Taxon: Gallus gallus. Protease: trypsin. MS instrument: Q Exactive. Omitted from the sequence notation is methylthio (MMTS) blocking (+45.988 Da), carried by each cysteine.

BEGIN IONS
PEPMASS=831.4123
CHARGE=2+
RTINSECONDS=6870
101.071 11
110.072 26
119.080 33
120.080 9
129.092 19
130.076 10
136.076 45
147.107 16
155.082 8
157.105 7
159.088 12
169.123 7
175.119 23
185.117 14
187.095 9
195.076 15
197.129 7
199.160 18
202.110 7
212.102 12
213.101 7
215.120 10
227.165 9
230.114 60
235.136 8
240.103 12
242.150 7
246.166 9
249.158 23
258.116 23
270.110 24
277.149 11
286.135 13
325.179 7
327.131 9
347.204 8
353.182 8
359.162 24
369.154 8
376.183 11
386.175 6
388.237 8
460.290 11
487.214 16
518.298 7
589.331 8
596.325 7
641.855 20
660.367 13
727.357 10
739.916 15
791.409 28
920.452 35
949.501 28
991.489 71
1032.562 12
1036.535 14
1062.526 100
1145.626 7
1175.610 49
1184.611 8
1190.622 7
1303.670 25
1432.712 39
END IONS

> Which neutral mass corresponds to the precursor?
Using (m/z − 1.00728) × 2, the mass is 1660.810 Da.

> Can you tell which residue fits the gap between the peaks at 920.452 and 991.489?
Taking the difference yields 71.037, in agreement with alanine (A), residue mass 71.037.

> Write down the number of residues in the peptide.
15 residues.

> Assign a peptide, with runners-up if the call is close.
TQEQLAAEMAELTAR (almost certain, 99%)

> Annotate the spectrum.
1062.526	y10
991.489	y9
230.114	b2
1175.610	y11
1432.712	y13
920.452	y8
791.409	y7
1303.670	y12
175.119	y1
487.214	b4
660.367	y6
212.102	b2-H2O
101.071	immonium Q
460.290	y4
347.204	y3
589.331	y5
242.150	internal QL

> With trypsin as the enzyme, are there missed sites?
Missed sites: 0.